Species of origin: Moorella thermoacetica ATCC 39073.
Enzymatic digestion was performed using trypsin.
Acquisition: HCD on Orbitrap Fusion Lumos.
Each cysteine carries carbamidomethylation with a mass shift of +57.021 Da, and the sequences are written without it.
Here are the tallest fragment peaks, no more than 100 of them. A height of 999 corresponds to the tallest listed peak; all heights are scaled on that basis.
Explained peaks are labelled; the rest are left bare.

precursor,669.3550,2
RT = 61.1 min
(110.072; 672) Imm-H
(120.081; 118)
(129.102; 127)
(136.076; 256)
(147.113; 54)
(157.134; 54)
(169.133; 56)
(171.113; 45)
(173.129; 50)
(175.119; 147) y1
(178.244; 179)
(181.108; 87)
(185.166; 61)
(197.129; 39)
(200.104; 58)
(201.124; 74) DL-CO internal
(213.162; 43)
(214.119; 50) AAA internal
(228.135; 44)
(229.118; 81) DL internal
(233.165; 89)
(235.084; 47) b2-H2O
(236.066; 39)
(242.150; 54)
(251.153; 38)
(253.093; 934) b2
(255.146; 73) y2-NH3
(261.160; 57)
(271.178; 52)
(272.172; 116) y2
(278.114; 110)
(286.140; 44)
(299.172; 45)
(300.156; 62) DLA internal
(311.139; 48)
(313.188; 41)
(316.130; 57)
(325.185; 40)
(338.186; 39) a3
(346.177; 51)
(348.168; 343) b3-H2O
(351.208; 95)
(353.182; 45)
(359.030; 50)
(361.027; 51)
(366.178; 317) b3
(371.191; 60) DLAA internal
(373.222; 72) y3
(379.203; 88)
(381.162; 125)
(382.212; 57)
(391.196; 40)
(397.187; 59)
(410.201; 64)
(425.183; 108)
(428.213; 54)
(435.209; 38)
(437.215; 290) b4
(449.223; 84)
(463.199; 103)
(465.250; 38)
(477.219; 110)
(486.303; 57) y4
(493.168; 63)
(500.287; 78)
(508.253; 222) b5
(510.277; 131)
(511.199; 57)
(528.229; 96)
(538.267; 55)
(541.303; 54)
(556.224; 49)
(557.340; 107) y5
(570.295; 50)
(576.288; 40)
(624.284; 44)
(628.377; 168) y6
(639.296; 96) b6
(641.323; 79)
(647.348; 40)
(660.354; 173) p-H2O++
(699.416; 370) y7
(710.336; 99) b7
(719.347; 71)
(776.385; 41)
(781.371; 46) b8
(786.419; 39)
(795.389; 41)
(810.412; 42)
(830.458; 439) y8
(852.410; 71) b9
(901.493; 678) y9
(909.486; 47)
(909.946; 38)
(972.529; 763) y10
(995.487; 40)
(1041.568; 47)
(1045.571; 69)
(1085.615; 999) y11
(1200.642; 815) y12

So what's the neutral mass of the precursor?
1336.695 Da, calculated as (m/z − 1.00728) × 2.

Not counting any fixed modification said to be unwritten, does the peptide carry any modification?
Nope.

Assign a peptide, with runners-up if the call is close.
HDLAAMAAAITPR
Confidence in the match: 0.99

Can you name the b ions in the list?
b2, b3, b4, b5, b6, b7, b8 and b9.